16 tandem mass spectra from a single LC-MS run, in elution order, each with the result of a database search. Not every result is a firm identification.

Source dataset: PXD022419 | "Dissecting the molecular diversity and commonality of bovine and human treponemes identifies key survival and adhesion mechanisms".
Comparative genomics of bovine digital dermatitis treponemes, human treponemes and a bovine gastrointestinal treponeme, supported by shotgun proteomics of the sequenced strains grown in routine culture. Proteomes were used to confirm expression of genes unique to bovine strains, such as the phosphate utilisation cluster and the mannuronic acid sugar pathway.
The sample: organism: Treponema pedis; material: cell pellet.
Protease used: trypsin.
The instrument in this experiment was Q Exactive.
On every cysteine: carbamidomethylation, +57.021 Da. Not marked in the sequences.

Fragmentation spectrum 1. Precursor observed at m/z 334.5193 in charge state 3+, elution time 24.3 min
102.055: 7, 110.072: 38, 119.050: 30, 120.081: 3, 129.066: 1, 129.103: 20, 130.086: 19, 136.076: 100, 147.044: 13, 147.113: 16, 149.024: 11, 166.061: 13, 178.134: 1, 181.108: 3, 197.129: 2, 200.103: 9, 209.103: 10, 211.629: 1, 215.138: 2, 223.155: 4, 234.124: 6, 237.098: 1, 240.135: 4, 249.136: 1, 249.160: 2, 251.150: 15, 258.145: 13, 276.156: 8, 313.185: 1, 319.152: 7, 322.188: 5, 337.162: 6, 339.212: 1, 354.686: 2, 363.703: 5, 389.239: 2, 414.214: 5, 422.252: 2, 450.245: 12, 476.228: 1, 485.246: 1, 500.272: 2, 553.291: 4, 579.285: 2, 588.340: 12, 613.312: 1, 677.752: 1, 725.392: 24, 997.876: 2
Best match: QAIERAGEK
Conf.: 55%
Assignments:
147.113,y(1)+
276.156,y(2)+
200.103,b(2)+
313.185,b(3)+
363.703,b(7)++
129.103,y(1)-H2O+
130.086,y(1)-NH3+
258.145,y(2)-H2O+
102.055,immonium E

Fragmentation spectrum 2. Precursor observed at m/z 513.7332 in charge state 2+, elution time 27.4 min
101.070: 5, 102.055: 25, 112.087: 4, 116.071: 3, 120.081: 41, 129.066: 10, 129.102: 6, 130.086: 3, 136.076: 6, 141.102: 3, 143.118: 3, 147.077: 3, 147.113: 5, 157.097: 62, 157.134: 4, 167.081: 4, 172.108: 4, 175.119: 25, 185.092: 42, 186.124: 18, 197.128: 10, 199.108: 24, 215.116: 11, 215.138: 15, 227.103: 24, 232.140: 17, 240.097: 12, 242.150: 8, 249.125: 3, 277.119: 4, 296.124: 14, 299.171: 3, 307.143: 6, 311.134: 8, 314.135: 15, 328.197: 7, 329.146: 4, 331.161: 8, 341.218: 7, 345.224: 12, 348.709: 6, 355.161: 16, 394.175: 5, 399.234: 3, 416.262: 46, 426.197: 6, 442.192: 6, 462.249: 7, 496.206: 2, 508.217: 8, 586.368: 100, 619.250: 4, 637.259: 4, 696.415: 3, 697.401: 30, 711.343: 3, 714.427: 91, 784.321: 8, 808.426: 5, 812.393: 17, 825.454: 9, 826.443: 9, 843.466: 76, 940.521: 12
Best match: ELFENSCK
Conf.: 90%
Molecular formula: C43H67N11O16S
Calculated monoisotopic mass: 1025.4488 Da
Matched intensity: 13%
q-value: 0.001
Residues whose order the peaks leave open: E1-L2
Assignments:
147.113,y(1)+
307.143,y(2)+
394.175,y(3)+
508.217,y(4)+
637.259,y(5)+
784.321,y(6)+
129.102,y(1)-H2O+
130.086,y(1)-NH3+
619.250,y(5)-H2O+
102.055,a(1)+
215.138,a(2)+
120.081,immonium F
Looks chimeric with: SPEQAVAIGR (2+), giving y(1)+ 175.119, b(2)+ 185.092, y(2)+ 232.140, b(3)+ 314.135, y(3)+ 345.224, y(4)+ 416.262, b(4)+ 442.192, y(6)+ 586.368, y(7)+ 714.427, y(8)+ 843.466, y(9)+ 940.521

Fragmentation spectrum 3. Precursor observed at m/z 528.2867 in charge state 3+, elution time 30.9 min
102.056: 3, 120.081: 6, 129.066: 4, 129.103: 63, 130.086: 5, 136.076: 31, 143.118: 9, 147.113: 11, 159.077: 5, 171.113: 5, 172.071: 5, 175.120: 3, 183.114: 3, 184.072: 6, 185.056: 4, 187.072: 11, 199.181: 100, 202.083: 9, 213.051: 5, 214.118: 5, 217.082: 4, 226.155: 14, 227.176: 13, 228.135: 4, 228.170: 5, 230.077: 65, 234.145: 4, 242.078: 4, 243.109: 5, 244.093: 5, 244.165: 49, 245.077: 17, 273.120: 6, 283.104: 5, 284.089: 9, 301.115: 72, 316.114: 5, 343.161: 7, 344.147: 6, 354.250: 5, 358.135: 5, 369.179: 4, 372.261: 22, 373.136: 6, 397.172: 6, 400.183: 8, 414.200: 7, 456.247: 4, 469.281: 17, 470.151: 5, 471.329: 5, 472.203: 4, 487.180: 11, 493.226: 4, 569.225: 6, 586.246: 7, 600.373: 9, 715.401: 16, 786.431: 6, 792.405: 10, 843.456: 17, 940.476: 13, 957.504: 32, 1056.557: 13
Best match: LINDAVNGADEVKPK
Conf.: 99%
Molecular formula: C68H115N19O24
Calculated monoisotopic mass: 1581.8362 Da
Matched intensity: 63%
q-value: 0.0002
Residues whose order the peaks leave open: N3-D4
Assignments:
147.113,y(1)+
244.165,y(2)+
372.261,y(3)+
471.329,y(4)+
600.373,y(5)+
715.401,y(6)+
786.431,y(7)+
843.456,y(8)+
957.504,y(9)+
1056.557,y(10)+
227.176,b(2)+
456.247,b(4)+
129.103,y(1)-H2O+
130.086,y(1)-NH3+
226.155,y(2)-H2O+
354.250,y(3)-H2O+
940.476,y(9)-NH3+
199.181,a(2)+
243.109,NGA internal
244.093,GAD internal
301.115,NDA internal
316.114,ADE internal
343.161,IND internal
344.147,DEV internal
358.135,NGAD internal
373.136,GADE internal
400.183,NDAV internal
414.200,INDA internal
102.056,immonium E

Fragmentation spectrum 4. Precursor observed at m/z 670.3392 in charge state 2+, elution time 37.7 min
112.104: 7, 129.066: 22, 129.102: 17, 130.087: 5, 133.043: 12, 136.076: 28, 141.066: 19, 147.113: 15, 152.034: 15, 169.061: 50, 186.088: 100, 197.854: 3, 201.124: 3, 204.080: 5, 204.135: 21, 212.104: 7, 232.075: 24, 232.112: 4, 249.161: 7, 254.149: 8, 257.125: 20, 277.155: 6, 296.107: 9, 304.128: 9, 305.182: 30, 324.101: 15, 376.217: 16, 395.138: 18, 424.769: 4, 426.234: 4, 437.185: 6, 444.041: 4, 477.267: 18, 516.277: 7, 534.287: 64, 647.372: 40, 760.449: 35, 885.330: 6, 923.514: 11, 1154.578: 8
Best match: GQACYLIGTATGK
Conf.: 99%
Molecular formula: C57H94N16O19S
Calculated monoisotopic mass: 1338.6602 Da
Matched intensity: 83%
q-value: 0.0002
Residues whose order the peaks leave open: G1-Q2
Assignments:
147.113,y(1)+
204.135,y(2)+
305.182,y(3)+
376.217,y(4)+
477.267,y(5)+
534.287,y(6)+
647.372,y(7)+
760.449,y(8)+
923.514,y(9)+
1154.578,y(11)+
186.088,b(2)+
257.125,b(3)+
129.102,y(1)-H2O+
130.087,y(1)-NH3+
516.277,y(6)-H2O+
169.061,b(2)-NH3+
204.080,AC-CO internal
232.075,AC internal
249.161,YL-CO internal
277.155,YL internal
296.107,CY-CO internal
324.101,CY internal
395.138,ACY internal
437.185,CYL internal
133.043,immonium C(cam)
136.076,immonium Y

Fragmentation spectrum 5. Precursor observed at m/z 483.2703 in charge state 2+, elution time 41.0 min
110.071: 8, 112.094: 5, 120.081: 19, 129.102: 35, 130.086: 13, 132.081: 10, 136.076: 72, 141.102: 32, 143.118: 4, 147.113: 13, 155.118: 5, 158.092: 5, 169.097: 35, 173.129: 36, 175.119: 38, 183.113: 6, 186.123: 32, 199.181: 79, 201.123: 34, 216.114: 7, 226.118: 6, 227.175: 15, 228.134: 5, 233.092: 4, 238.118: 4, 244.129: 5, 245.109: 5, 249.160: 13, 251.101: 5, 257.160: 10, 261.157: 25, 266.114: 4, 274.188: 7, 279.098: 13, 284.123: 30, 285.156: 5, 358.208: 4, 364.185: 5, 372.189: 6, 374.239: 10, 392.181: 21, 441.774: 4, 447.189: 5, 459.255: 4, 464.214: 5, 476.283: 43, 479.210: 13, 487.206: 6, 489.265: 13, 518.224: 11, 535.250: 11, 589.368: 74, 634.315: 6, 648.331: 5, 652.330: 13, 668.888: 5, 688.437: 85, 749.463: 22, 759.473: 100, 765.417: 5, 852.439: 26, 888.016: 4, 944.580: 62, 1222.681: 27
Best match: ISLYDINK
Conf.: 99%
Molecular formula: C44H72N10O14
Calculated monoisotopic mass: 964.5229 Da
Matched intensity: 29%
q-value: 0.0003
Residues whose order the peaks leave open: none
Assignments:
147.113,y(1)+
261.157,y(2)+
374.239,y(3)+
489.265,y(4)+
652.330,y(5)+
765.417,y(6)+
852.439,y(7)+
201.123,b(2)+
129.102,y(1)-H2O+
130.086,y(1)-NH3+
244.129,y(2)-NH3+
634.315,y(5)-H2O+
183.113,b(2)-H2O+
459.255,b(4)-H2O+
173.129,a(2)+
364.185,SLY internal
392.181,LYD internal
479.210,SLYD internal
136.076,immonium Y

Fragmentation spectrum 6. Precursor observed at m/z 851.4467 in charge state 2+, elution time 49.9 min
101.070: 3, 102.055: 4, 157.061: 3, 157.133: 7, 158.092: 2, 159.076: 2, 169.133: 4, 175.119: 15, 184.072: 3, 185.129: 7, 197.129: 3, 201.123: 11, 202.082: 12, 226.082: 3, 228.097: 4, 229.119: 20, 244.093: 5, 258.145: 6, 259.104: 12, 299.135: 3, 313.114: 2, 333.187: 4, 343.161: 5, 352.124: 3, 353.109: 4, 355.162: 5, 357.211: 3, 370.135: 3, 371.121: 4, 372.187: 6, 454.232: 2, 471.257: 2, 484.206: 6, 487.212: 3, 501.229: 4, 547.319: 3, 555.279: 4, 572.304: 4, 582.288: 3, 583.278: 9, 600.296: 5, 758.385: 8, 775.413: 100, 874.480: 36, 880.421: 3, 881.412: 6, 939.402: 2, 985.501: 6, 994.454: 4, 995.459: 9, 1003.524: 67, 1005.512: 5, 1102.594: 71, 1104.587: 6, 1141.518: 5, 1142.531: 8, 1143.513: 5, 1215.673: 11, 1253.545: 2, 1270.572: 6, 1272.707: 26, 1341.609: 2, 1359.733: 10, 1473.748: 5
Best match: VENSGLVEVPMGTTLR
Conf.: 99%
Molecular formula: C72H124N20O25S
Calculated monoisotopic mass: 1700.8767 Da
Matched intensity: 77%
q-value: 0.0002
Residues whose order the peaks leave open: V1-E2, P10-M11, G12-L15
Assignments:
175.119,y(1)+
547.319,y(5)+
775.413,y(7)+
874.480,y(8)+
1003.524,y(9)+
1102.594,y(10)+
1215.673,y(11)+
1272.707,y(12)+
1359.733,y(13)+
229.119,b(2)+
343.161,b(3)+
487.212,b(5)+
600.296,b(6)+
158.092,y(1)-NH3+
758.385,y(7)-NH3+
985.501,y(9)-H2O+
582.288,b(6)-H2O+
583.278,b(6)-NH3+
201.123,a(2)+
572.304,a(6)+
159.076,GT internal
169.133,VP-CO internal
184.072,NS-H2O internal
197.129,VP internal
202.082,NS internal
226.082,EN-H2O internal
244.093,EN internal
258.145,SGL internal
259.104,NSG internal
357.211,SGLV internal
372.187,NSGL internal
102.055,immonium E

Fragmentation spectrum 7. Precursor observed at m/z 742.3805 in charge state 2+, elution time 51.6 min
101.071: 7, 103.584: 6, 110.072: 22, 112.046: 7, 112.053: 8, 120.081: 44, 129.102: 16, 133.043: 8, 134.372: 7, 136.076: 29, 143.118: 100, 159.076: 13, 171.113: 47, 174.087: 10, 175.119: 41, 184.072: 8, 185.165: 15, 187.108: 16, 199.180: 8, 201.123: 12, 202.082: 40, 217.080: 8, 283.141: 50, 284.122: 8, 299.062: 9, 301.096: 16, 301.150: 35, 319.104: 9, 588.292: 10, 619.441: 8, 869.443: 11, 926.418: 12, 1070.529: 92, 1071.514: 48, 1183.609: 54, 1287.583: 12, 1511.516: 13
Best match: NSVIGGSYEAAIFR
Conf.: 90%
Molecular formula: C66H102N18O21
Calculated monoisotopic mass: 1482.7467 Da
Matched intensity: 68%
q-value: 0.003
Residues whose order the peaks leave open: N1-S2, G5-S7, Y8-F13
Assignments:
175.119,y(1)+
869.443,y(7)+
1070.529,y(10)+
1183.609,y(11)+
202.082,b(2)+
301.150,b(3)+
184.072,b(2)-H2O+
283.141,b(3)-H2O+
284.122,b(3)-NH3+
174.087,a(2)+
143.118,IG-CO internal
171.113,IG internal
187.108,SV internal
120.081,immonium F
136.076,immonium Y

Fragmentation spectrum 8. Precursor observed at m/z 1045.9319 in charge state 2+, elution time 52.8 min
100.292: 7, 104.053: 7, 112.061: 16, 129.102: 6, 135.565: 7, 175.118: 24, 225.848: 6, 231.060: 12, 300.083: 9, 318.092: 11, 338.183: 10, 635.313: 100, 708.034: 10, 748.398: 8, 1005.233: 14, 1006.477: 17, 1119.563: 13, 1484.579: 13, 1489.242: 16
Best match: DDSMSSDSM(ox)LEELPAEYR
Conf.: 55%
Other candidates: DDSM(ox)SSDSMLEELPAEYR (35%)
The peaks do not settle the modification site.
Assignments (first sequence):
175.118,y(1)+
338.183,y(2)+
635.313,y(5)+
748.398,y(6)+
1006.477,y(8)+
1119.563,y(9)+
231.060,b(2)+
318.092,b(3)+
300.083,b(3)-H2O+
104.053,immonium M

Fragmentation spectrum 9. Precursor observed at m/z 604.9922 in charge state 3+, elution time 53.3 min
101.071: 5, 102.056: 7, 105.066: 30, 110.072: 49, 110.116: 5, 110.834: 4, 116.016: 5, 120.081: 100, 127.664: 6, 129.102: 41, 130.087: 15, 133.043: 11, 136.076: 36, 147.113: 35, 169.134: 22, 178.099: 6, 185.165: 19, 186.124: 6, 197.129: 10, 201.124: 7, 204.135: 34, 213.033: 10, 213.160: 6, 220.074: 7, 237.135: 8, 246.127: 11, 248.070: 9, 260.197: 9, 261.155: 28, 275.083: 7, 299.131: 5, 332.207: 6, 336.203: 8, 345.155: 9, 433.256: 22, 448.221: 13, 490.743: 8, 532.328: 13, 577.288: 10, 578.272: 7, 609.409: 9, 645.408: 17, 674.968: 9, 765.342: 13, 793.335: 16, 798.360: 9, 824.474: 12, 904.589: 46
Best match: no confident match

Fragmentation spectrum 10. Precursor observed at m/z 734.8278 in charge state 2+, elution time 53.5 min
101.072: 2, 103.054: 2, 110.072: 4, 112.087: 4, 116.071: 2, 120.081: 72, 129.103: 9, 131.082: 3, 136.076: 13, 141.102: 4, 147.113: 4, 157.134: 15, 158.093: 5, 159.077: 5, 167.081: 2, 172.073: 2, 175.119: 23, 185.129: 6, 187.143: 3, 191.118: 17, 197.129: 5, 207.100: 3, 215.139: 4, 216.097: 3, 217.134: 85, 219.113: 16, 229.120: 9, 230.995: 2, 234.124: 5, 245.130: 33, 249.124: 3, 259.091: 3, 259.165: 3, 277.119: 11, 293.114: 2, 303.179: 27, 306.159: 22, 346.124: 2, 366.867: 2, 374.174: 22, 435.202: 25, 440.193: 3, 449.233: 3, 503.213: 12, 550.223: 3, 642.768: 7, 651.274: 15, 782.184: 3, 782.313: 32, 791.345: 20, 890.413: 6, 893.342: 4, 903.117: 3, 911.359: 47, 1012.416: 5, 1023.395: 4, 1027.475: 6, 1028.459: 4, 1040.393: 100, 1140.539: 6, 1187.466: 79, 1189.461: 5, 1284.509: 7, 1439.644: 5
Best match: LAPFEEMTDEMR
Conf.: 99%
Molecular formula: C62H97N15O22S2
Calculated monoisotopic mass: 1467.6374 Da
Matched intensity: 71%
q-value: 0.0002
Residues whose order the peaks leave open: L1-A2
Assignments:
175.119,y(1)+
306.159,y(2)+
435.202,y(3)+
550.223,y(4)+
651.274,y(5)+
782.313,y(6)+
911.359,y(7)+
1040.393,y(8)+
1187.466,y(9)+
1284.509,y(10)+
642.768,y(10)++
185.129,b(2)+
158.093,y(1)-NH3+
893.342,y(7)-H2O+
1023.395,y(8)-NH3+
157.134,a(2)+
217.134,PF-CO internal
245.130,PF internal
249.124,FE-CO internal
259.091,EE internal
277.119,FE internal
346.124,TDE internal
503.213,PFEE internal
112.087,immonium R-NH3
120.081,immonium F

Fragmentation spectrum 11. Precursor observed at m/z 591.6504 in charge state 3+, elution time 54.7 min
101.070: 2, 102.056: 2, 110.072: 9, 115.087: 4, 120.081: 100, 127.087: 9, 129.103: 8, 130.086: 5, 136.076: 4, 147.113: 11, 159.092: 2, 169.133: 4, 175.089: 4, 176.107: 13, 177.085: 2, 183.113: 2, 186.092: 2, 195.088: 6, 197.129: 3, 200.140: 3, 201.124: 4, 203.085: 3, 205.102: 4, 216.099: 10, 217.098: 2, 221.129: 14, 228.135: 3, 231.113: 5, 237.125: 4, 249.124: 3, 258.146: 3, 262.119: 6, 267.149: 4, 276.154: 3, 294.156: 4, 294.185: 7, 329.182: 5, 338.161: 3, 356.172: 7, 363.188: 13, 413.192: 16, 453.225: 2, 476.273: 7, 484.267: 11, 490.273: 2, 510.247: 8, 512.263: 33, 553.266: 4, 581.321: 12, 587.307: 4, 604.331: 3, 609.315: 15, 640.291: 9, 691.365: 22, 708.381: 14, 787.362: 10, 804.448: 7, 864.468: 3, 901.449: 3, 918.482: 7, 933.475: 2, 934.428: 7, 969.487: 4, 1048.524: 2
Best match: AFHGVPVFNLSQLSEK
Conf.: 99%
Molecular formula: C82H125N21O23
Calculated monoisotopic mass: 1771.9257 Da
Matched intensity: 73%
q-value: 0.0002
Residues whose order the peaks leave open: A1-H3
Assignments:
147.113,y(1)+
276.154,y(2)+
363.188,y(3)+
476.273,y(4)+
604.331,y(5)+
691.365,y(6)+
804.448,y(7)+
918.482,y(8)+
356.172,b(3)+
413.192,b(4)+
512.263,b(5)+
609.315,b(6)+
708.381,b(7)+
969.487,b(9)+
129.103,y(1)-H2O+
130.086,y(1)-NH3+
258.146,y(2)-H2O+
587.307,y(5)-NH3+
294.156,y(5)-NH3++
1048.524,y(9)-NH3+
338.161,b(3)-H2O+
484.267,a(5)+
581.321,a(6)+
169.133,VP-CO internal
183.113,LS-H2O internal
195.088,HG internal
197.129,VP internal
200.140,NL-CO internal
201.124,LS internal
216.099,SQ internal
228.135,NL internal
262.119,FN internal
329.182,LSQ internal
101.070,immonium Q
102.056,immonium E
110.072,immonium H
120.081,immonium F
Looks chimeric with: FTFFSSGDFK (2+), giving b(2)+ 249.124, y(5)+ 553.266, y(6)+ 640.291, y(7)+ 787.362, y(8)+ 934.428

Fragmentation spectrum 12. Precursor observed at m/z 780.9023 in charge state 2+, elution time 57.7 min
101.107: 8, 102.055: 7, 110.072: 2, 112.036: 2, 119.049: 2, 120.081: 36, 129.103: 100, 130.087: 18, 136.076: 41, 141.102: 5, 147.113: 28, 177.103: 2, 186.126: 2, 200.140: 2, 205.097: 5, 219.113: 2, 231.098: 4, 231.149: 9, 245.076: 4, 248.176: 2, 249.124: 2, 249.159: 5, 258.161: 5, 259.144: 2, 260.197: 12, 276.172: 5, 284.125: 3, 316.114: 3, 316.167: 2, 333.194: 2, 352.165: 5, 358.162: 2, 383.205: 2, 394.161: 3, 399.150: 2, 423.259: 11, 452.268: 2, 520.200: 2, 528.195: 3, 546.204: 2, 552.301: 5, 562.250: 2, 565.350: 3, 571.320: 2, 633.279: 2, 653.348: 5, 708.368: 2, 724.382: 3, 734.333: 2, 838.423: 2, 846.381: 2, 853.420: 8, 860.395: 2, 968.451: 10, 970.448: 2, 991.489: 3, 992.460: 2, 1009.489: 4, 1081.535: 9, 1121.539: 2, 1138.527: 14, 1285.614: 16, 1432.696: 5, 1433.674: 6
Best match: KFGFIDEATEYLK
Conf.: 99%
Molecular formula: C74H109N15O22
Calculated monoisotopic mass: 1559.7872 Da
Matched intensity: 84%
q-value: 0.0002
Residues whose order the peaks leave open: none
Assignments:
147.113,y(1)+
260.197,y(2)+
423.259,y(3)+
552.301,y(4)+
653.348,y(5)+
724.382,y(6)+
853.420,y(7)+
968.451,y(8)+
1081.535,y(9)+
1285.614,y(11)+
1432.696,y(12)+
276.172,b(2)+
333.194,b(3)+
708.368,b(6)+
1009.489,b(9)+
1138.527,b(10)+
129.103,y(1)-H2O+
130.087,y(1)-NH3+
258.161,b(2)-H2O+
259.144,b(2)-NH3+
316.167,b(3)-NH3+
991.489,b(9)-H2O+
992.460,b(9)-NH3+
101.107,a(1)+
248.176,a(2)+
177.103,FG-CO internal
205.097,FG internal
231.098,TE internal
245.076,DE internal
316.114,DEA internal
352.165,FGF internal
358.162,IDE internal
394.161,TEY internal
102.055,immonium E
120.081,immonium F
136.076,immonium Y

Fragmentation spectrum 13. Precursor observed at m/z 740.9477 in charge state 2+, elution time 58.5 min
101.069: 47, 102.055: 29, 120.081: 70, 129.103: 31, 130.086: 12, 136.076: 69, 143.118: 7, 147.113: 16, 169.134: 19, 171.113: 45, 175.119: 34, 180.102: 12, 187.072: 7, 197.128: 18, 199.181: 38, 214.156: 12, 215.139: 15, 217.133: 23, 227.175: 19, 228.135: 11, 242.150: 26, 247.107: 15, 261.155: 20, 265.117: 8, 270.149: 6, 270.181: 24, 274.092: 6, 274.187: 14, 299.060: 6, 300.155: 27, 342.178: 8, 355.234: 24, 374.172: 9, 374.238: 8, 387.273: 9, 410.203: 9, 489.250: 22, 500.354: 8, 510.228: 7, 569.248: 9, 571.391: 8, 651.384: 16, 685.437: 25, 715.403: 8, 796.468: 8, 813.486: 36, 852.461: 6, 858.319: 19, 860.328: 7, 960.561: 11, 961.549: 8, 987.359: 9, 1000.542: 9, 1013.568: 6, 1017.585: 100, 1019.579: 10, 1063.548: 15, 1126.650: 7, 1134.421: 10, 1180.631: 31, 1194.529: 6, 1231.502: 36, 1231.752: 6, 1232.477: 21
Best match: ILQLGAGLNNLINK
Conf.: 90%
Molecular formula: C66H117N19O19
Calculated monoisotopic mass: 1479.8773 Da
Matched intensity: 19%
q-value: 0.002
Residues whose order the peaks leave open: G5-L8, N9-L11
Assignments:
147.113,y(1)+
261.155,y(2)+
374.238,y(3)+
715.403,y(6)+
1013.568,y(10)+
1126.650,y(11)+
227.175,b(2)+
355.234,b(3)+
129.103,y(1)-H2O+
130.086,y(1)-NH3+
199.181,a(2)+
101.069,immonium Q
Looks chimeric with: LGEYGFQNALIVR (2+), giving b(2)+ 171.113, y(1)+ 175.119, y(2)+ 274.187, b(3)+ 300.155, y(3)+ 387.273, y(4)+ 500.354, y(5)+ 571.391, y(6)+ 685.437, y(7)+ 813.486, y(8)+ 960.561, y(9)+ 1017.585

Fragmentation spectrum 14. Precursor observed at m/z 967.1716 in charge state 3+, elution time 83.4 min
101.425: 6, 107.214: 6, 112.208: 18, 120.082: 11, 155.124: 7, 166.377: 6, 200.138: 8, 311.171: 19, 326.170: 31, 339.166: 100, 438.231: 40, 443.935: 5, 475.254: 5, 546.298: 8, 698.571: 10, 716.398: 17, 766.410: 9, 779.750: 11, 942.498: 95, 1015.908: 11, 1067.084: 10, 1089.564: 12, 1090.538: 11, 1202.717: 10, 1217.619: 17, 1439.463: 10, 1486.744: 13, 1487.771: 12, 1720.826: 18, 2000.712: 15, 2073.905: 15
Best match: ANGLVFTSGQLPLDPATGAFPEGIAAQTR
Conf.: 90%
Molecular formula: C129H203N35O41
Calculated monoisotopic mass: 2898.4876 Da
Matched intensity: 64%
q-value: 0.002
Residues whose order the peaks leave open: A1-D14, P15-T17, G18-A19, P21-E22, G23-I24, A26-R29
Assignments:
475.254,y(4)+
546.298,y(5)+
716.398,y(7)+
942.498,y(9)+
1089.564,y(10)+
1217.619,y(12)+
1486.744,y(15)+
1090.538,y(22)-NH3++
339.166,b(4)-NH3+
438.231,b(5)-NH3+
326.170,PLD internal
120.082,immonium F

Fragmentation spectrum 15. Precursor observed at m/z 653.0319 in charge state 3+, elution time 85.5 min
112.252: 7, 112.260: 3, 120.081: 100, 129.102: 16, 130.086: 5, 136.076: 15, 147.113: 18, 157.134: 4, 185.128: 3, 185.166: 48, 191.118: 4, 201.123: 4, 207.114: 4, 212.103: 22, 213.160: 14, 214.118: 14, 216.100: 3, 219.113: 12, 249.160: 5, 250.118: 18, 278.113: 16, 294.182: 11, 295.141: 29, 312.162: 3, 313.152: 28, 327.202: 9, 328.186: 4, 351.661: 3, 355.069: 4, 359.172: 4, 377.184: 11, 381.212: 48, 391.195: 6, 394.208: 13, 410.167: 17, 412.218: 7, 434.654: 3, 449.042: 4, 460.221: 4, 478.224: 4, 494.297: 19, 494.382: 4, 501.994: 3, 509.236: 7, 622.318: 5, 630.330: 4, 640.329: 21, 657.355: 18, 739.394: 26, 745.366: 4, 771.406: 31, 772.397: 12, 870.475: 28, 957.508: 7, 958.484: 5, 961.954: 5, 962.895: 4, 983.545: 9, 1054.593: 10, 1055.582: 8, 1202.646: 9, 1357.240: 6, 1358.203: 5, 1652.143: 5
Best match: unidentified

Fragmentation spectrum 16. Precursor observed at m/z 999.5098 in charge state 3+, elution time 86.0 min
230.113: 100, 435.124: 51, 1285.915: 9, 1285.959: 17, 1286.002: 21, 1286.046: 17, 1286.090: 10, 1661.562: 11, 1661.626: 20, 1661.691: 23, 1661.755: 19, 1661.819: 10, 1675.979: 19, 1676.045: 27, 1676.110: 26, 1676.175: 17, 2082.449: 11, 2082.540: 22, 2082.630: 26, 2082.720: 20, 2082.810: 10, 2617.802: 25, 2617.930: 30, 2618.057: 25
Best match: no peptide assigned